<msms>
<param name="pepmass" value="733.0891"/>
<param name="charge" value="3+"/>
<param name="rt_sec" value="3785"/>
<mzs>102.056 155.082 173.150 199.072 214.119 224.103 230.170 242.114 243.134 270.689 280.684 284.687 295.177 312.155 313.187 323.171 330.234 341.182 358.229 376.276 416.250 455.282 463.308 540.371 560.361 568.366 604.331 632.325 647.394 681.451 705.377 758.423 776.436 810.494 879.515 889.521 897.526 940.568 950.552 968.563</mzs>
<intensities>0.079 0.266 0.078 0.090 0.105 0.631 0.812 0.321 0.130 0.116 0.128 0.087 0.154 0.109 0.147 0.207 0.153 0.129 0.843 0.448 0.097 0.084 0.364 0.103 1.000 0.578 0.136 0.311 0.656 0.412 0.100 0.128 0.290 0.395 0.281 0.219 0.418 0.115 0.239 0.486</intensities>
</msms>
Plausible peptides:
- [TMT6plex]-QPLLESAPGSVLESPSK[TMT6plex] (prob. 99%)
Mods: a TMT 6/10/11-plex tag on the N-terminus and a TMT 6/10/11-plex tag on K17
Elemental formula: C92[13C]8H167N21[15N]2O31
Calculated mass: 2196.2407 Da
Share of listed intensity explained: 85%
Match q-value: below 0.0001
Protein match: Nascent polypeptide-associated complex subunit alpha, muscle-specific form (Naca, P70670)
Location: 1923-1939
Protein's organism: Mus musculus
Observed mass: 2196.245 Da
Residues the ladder does not order: P8-V11
Labelled peaks:
102.056,Imm-E
155.082,int(PG)
224.103,int(PGS-H2O)
230.170,whole tag
242.114,int(PGS)
243.134,int(LE)
280.684,y(3)++
330.234,a(1)
341.182,int(PGSV)
358.229,b(1)
376.276,y(1)
455.282,b(2)
463.308,y(2)
540.371,a(3)
560.361,y(3)
568.366,b(3)
647.394,y(4)
681.451,b(4)
758.423,y(5)-H2O
776.436,y(5)
810.494,b(5)
879.515,b(6)-H2O
889.521,y(6)
897.526,b(6)
940.568,a(7)
950.552,b(7)-H2O
968.563,b(7)

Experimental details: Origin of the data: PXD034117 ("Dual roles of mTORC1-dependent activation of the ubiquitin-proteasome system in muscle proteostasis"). Taxonomy: Mus musculus. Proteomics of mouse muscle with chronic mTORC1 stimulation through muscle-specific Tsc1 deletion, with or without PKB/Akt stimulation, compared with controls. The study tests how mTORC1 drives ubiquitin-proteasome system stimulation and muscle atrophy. Protein cleavage by trypsin. The mass spectrometer used for acquisition was Q Exactive HF.